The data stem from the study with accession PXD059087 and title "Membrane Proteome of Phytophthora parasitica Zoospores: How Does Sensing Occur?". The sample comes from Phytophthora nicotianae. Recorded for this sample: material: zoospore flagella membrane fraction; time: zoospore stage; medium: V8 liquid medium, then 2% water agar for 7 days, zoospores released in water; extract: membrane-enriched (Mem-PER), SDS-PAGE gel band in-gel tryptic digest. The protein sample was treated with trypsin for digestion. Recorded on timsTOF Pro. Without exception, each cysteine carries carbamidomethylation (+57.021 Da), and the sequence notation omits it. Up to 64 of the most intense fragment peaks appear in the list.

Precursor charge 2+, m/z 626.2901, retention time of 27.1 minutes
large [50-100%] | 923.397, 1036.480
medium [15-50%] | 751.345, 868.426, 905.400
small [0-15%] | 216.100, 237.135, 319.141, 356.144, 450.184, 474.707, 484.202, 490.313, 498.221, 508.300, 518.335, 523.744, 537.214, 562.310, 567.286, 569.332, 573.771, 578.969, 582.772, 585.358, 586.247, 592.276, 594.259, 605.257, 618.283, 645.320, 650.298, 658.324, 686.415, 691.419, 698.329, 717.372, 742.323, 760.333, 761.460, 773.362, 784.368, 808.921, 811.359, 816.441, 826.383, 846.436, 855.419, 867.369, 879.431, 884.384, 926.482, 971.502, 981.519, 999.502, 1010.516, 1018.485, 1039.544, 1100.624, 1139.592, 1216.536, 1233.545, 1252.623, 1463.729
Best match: SQLGDTLSMHY, 0.99
Chemical formula: C53H82N14O19S | Calculated mass: 1250.5601 Da | Mass error: +4.4 ppm | Intensity explained: 48% | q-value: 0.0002 | Observed mass: 1250.566 Da | Termini: one end was not made by the enzyme
Explained peaks: 216.10 b2, 319.14 y2, 450.18 y3, 484.20 b5-17, 537.21 y4, 573.77 y10-18^2, 582.77 y10^2, 650.30 y5, 698.33 b7-17, 751.35 y6, 923.40 y8, 1036.48 y9